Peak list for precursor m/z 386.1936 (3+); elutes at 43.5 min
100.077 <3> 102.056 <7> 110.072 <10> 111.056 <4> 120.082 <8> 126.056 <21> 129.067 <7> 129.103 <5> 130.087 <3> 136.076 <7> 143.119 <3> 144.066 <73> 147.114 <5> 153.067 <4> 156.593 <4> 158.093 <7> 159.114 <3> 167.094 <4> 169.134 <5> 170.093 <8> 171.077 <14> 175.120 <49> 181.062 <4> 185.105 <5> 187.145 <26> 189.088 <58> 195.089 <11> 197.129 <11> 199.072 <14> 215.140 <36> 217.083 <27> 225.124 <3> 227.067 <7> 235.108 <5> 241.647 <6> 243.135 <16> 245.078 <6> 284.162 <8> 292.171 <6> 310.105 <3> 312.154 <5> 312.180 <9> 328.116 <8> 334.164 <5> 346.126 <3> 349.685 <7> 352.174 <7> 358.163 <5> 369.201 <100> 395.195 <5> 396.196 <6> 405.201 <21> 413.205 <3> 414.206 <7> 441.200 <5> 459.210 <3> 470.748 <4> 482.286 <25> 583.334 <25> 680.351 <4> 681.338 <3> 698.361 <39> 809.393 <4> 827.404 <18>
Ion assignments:
  175.120 y1 +R
  312.180 y2 +H
  156.593 y2 2+
  369.201 y3 +G
  185.105 y3 2+
  482.286 y4 +I
  241.647 y4 2+
  583.334 y5 +T
  292.171 y5 2+
  698.361 y6 +N[+0.9840]
  349.685 y6 2+
  827.404 y7 +E
  414.206 y7 2+
  470.748 y8 2+ +L
  217.083 b2 +DT
  459.210 b4 +LE
  158.093 y1-NH3
  352.174 y3-NH3
  680.351 y6-H2O
  681.338 y6-NH3
  809.393 y7-H2O
  405.201 y7-H2O 2+
  199.072 b2-H2O
  312.154 b3-H2O
  441.200 b4-H2O
  189.088 a2
  167.094 int GH-CO
  187.145 int TL-CO
  195.089 int GH
  197.129 int TL-H2O
  215.140 int TL
  225.124 int LE-H2O
  227.067 int EN[+0.9840]-H2O
  243.135 int LE
  245.078 int EN[+0.9840]
  328.116 int EN[+0.9840]T-H2O
  346.126 int EN[+0.9840]T
  358.163 int LEN[+0.9840]
  102.056 E immonium
  110.072 H immonium
Suggested sequence: DTLEN[+0.9840]TIGHR (prob. 99%)
Modified residues: deamidation on N5
Matched intensity: 74%
Protein match: Enoyl-CoA delta isomerase 1, mitochondrial (ECI1, P42126)
Position in protein: 191-200
Protein's organism: Homo sapiens
Order not fixed by the main ion series: D1-T2

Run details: In terms of species, the sample is from Homo sapiens. Experimental condition: method: Q Exactive, LC-MS/MS. The digestion used trypsin. MS2 fragmentation method: HCD.